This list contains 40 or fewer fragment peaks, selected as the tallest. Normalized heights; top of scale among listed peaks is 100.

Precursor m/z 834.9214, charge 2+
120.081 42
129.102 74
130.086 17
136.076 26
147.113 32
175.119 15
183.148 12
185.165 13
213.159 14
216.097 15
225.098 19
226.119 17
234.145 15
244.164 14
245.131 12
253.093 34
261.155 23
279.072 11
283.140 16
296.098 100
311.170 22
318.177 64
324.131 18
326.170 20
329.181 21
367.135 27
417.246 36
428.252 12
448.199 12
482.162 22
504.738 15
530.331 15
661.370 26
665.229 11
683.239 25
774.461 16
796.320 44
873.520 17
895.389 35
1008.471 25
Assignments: 147.113 (y1), 261.155 (y2), 318.177 (y3), 417.246 (y4), 530.331 (y5), 661.370 (y6), 873.520 (y8), 296.098 (b2), 367.135 (b3), 482.162 (b4), 683.239 (b6), 796.320 (b7), 895.389 (b8), 448.199 (b8²⁺), 1008.471 (b9), 504.738 (b9²⁺), 129.102 (y1-H2O), 130.086 (y1-NH3), 665.229 (b6-H2O), 185.165 (int IV-CO), 213.159 (int IV), 245.131 (int IM), 324.131 (int HAD)
Likeliest peptide: (carb)-DHADSNIVIMLVGNK
Posterior probability: 99%
Molecular formula: C70H117N21O24S; Precursor error: -1.1 ppm; Share of listed intensity explained: 67%; Observed mass: 1667.828 Da; Order not fixed by the main ion series: D1-H2, S5-N6

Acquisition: Sampled organism(s): Homo sapiens. Protease for the digest: trypsin. Which fragmentation method? HCD.